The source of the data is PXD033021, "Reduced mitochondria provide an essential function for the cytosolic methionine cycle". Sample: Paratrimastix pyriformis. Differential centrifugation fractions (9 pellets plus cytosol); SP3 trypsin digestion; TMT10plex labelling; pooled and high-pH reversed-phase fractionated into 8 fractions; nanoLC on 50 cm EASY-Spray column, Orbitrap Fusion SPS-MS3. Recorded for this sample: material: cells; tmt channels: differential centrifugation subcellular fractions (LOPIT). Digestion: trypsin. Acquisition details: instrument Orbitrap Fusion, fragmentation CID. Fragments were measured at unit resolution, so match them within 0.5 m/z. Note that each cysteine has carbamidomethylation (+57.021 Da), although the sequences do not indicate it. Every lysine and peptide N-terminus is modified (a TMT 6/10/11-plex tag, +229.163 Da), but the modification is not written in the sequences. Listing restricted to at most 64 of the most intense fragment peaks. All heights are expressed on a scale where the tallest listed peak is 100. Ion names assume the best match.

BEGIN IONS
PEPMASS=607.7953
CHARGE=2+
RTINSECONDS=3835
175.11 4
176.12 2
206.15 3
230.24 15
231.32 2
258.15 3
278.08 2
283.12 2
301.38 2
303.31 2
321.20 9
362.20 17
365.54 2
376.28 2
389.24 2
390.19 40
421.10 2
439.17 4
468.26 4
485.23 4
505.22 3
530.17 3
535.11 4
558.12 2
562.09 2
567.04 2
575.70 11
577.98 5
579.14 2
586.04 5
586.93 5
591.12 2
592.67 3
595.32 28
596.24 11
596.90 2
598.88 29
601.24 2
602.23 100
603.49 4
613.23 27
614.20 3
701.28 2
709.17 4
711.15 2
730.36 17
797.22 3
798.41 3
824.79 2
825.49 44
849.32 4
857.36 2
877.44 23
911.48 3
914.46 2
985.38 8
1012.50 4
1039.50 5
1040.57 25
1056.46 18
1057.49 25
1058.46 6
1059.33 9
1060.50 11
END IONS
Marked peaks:
y(1) +R 175.11
y(3) +FY 485.23
y(4) +Q 613.23
y(6) +PD 825.49
b(1) +C 390.19
b(3) +PD 602.23
b(4) +Q 730.36
b(5) +F 877.44
b(6) +Y 1040.57
y(2)-NH3 321.20
y(3)-NH3 468.26
y(4)-H2O 595.32
a(1) 362.20
a(6) 1012.50
prec-H2O++ 598.88
y(4)-H2O isotope 596.24
y(4) isotope 614.20
Hits:
* CPDQFYR (high)
Mods: only the fixed ones; Molecular formula: C51[13C]4H80N13[15N]O15S; Share of listed intensity explained: 65%; Backbone bonds with an ion: 5 of 6; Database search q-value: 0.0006; Protein match: Uncharacterized protein (PAPYR_652, A0ABQ8UVQ0); Species: Paratrimastix pyriformis; Precursor neutral mass: 1213.576 Da; Residues whose order the peaks leave open: P2-D3